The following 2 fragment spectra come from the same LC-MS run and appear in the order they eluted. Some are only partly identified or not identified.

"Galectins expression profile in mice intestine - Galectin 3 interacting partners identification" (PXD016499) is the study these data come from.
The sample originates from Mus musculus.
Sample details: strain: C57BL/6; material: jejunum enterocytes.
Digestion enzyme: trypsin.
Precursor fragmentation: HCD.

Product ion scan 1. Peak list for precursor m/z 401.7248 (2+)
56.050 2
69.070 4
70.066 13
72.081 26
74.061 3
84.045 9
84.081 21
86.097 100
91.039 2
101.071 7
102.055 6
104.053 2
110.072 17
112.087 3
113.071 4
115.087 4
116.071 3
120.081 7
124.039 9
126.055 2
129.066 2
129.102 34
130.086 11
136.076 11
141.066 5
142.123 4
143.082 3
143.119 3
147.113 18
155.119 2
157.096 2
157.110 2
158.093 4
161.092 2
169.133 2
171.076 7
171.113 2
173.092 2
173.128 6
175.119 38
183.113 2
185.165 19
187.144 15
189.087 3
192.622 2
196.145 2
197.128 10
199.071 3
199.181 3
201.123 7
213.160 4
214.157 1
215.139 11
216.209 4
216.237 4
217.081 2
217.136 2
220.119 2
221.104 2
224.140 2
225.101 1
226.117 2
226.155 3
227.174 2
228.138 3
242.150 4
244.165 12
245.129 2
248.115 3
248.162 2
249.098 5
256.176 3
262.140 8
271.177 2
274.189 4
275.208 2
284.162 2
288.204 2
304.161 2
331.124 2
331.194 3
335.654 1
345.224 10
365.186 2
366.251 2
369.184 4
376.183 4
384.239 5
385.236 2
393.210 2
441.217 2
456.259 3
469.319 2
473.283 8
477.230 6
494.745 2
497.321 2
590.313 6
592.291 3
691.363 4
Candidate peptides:
#1 ESIQAVR	0.65
Explained peaks: 72.08 [Imm-V], 84.05 [Imm-E-18], 86.10 [Imm-L/I], 101.07 [Imm-Q], 102.06 [a1], 112.09 [Imm-R-17], 157.11 [y1-18], 158.09 [y1-17], 175.12 [y1], 189.09 [a2], 199.07 [b2-18], 217.08 [b2], 256.18 [y2-18], 274.19 [y2], 345.22 [y3], 393.21 [parent-17(2+)], 456.26 [y4-17], 473.28 [y4]

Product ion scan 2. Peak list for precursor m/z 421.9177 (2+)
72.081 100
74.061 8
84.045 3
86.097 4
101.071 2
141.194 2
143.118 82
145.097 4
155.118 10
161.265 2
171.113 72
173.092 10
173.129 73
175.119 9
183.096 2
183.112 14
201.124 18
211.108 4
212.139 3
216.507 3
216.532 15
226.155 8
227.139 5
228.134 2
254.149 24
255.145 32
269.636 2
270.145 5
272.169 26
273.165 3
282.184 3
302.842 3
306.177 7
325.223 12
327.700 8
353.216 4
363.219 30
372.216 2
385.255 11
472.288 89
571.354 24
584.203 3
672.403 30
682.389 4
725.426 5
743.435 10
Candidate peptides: no reliable match